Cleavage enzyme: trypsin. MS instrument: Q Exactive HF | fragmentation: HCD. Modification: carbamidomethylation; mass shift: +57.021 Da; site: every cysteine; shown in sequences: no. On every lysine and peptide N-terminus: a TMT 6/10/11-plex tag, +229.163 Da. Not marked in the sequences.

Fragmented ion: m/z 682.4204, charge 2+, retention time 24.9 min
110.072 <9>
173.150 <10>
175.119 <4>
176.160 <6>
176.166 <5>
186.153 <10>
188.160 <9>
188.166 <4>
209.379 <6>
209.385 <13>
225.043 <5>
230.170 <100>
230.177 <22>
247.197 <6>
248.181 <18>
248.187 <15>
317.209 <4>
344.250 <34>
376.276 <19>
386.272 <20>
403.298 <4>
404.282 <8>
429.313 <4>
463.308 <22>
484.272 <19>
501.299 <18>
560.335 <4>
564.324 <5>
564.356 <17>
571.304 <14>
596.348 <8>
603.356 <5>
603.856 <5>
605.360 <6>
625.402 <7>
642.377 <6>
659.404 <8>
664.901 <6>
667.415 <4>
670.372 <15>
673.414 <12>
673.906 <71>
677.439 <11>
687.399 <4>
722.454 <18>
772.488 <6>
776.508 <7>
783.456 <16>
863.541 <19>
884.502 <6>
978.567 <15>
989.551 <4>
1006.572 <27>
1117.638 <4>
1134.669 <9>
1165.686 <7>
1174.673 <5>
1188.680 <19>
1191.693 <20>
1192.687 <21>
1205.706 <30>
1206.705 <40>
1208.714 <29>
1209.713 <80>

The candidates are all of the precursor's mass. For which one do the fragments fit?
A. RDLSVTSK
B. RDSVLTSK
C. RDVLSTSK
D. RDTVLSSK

(B)

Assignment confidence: near certain
Assigned peaks: 230.17 is whole tag | 673.91 is p-NH3++ | 463.31 is y2+ | 386.27 is b1+ | 484.27 is b2-NH3+ | 863.54 is y6+ | 376.28 is y1+ | 501.30 is b2+ | 564.36 is y3+ | 783.46 is b5-NH3+ | 670.37 is b4-NH3+ | 978.57 is y7+ | 571.30 is b3-NH3+ | 673.41 is p-H2O++ | 677.44 is y4+ | 659.40 is a4+ | 776.51 is y5+ | 884.50 is b6-NH3+ | 687.40 is b4+ | 560.34 is a3+